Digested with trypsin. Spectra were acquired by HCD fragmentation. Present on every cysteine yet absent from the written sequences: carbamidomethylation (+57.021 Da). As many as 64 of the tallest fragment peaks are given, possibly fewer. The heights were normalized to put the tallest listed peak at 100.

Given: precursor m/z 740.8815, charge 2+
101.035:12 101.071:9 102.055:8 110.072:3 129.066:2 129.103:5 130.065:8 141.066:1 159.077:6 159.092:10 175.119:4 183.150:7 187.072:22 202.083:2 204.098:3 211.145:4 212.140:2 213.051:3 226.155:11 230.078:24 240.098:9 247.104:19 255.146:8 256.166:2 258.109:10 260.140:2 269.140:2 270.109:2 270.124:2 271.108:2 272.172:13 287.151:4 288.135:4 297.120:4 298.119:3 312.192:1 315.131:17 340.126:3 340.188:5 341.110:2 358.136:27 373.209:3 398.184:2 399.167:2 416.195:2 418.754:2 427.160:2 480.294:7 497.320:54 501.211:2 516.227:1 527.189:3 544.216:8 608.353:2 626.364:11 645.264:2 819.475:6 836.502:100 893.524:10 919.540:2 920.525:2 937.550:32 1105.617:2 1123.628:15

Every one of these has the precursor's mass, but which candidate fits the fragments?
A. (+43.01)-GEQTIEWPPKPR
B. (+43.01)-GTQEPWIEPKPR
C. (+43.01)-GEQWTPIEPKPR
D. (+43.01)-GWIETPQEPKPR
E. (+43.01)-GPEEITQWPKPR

Answer: C ((+43.01)-GEQWTPIEPKPR). Series b and y, matched ions: 7 for A, 6 for B, 13 for C, 5 for D and 4 for E.

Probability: 99%
Identified fragments: {"b1": 101.035, "imm(Q)": 101.071, "imm(E)": 102.055, "imm(W)": 159.092, "y1": 175.119, "int(PI-CO)": 183.150, "a2": 202.083, "int(PI)": 211.145, "int(PK)": 226.155, "b2": 230.078, "int(EQ-H2O)": 240.098, "y2-NH3": 255.146, "int(EQ)": 258.109, "int(WT-CO)": 260.140, "int(WT-H2O)": 270.124, "y2": 272.172, "int(WT)": 288.135, "int(TPI)": 312.192, "b3-H2O": 340.126, "int(PIE)": 340.188, "b3-NH3": 341.110, "b3": 358.136, "int(QWT-H2O)": 398.184, "int(QWT)": 416.195, "y7²⁺": 418.754, "y4-NH3": 480.294, "y4": 497.320, "b4-NH3": 527.189, "b4": 544.216, "y5-H2O": 608.353, "y5": 626.364, "b5": 645.264, "y7-NH3": 819.475, "y7": 836.502, "y8-H2O": 919.540, "y8-NH3": 920.525, "y8": 937.550, "y9-H2O": 1105.617, "y9": 1123.628}